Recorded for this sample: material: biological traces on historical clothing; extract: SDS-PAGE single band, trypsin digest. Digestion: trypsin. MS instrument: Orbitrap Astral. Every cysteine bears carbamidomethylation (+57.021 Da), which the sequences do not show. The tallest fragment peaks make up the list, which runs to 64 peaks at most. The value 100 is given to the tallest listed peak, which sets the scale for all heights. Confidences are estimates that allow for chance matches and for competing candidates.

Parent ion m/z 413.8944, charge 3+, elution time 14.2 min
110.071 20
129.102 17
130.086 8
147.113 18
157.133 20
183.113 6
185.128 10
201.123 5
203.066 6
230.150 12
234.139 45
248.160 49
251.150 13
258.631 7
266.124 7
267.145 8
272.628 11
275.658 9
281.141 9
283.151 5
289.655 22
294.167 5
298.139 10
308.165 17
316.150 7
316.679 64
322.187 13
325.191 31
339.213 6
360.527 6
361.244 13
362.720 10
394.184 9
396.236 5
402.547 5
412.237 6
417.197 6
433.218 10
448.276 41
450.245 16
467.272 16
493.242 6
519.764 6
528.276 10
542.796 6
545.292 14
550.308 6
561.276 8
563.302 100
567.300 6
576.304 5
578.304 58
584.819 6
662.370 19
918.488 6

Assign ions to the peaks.
147.113 → y(1) +K
248.160 → y(2) +T
361.244 → y(3) +L
448.276 → y(4) +S
563.302 → y(5) +D
662.370 → y(6) +V
918.488 → y(8) +QQ
528.276 → y(9)^2+ +H
584.819 → y(10)^2+ +L
185.128 → b(2) +AL
322.187 → b(3) +H
450.245 → b(4) +Q
578.304 → b(5) +Q
289.655 → b(5)^2+
129.102 → y(1)-H2O
130.086 → y(1)-NH3
230.150 → y(2)-H2O
545.292 → y(5)-H2O
519.764 → y(9)-NH3^2+
576.304 → y(10)-NH3^2+
433.218 → b(4)-NH3
561.276 → b(5)-NH3
281.141 → b(5)-NH3^2+
157.133 → a(2)
550.308 → a(5)
183.113 → SL-H2O internal
201.123 → SL internal
203.066 → DS internal
251.150 → LH internal
266.124 → HQ internal
298.139 → DSL-H2O internal
316.150 → DSL internal
394.184 → HQQ internal
417.197 → DSLT internal
110.071 → imm. H

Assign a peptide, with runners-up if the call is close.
{"ALHQQVDSLTK": "99%"}